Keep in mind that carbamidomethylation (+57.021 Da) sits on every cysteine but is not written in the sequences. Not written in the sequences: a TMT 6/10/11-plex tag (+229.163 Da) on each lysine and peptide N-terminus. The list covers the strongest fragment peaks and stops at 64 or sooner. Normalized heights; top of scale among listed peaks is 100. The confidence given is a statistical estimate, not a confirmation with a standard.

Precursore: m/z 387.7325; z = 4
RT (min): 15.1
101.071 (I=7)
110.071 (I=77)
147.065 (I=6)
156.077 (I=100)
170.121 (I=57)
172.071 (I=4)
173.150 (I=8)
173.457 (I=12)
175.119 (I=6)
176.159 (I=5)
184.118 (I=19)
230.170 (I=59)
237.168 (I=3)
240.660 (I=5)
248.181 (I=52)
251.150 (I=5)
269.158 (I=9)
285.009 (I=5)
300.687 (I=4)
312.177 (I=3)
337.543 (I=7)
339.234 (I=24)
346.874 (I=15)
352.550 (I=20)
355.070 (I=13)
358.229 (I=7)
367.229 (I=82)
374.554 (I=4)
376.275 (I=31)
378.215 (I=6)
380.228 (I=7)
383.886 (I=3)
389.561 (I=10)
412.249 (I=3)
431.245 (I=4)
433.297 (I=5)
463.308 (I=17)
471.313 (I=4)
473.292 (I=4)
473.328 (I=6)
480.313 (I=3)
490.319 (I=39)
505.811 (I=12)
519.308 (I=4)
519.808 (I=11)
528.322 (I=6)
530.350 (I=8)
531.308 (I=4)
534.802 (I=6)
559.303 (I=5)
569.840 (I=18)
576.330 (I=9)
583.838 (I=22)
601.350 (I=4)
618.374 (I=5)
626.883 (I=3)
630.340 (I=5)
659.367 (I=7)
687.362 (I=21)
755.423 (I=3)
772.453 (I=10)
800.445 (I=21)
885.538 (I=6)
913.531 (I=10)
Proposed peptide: HLAELNHQK
Match confidence: favoured
Could also be: HLAELHNQK - outside chance
The peaks leave doubt about the order of one residue pair.
Neutral mass: 1546.901 Da
Interpreted peaks under the best match:
376.275: y_1
534.802: y_7 2+
367.229: b_1
184.118: b_1 2+
480.313: b_2
240.660: b_2 2+
339.234: a_1
101.071: immonium Q
110.071: immonium H
230.170: tag ion

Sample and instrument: The sample is from Homo sapiens. Recorded for this sample: material: sperm from semen; clinical group: normal. Protease for the digest: trypsin. The instrument in this experiment was Orbitrap Fusion; ions were fragmented by HCD.